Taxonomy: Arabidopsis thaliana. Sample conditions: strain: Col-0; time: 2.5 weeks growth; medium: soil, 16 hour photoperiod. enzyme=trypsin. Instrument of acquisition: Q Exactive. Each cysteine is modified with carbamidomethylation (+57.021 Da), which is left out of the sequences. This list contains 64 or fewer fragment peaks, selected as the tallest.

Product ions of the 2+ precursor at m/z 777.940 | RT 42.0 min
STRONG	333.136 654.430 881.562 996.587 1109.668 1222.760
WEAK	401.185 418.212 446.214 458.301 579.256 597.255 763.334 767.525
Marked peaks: {"418.212": "a4", "446.214": "b4", "458.301": "y4", "654.430": "y6", "767.525": "y7", "881.562": "y8", "996.587": "y9", "1109.668": "y10", "1222.760": "y11"}
Sequences that fit:
1. ANM(ox)ILDNLPVAVLR, 99%
Matched intensity: 86%
Bond coverage: 7 of 13
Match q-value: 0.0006
Precursor neutral mass: 1553.865 Da
Order not shown by the fragments: A1-M3, P9-V10, A11-R14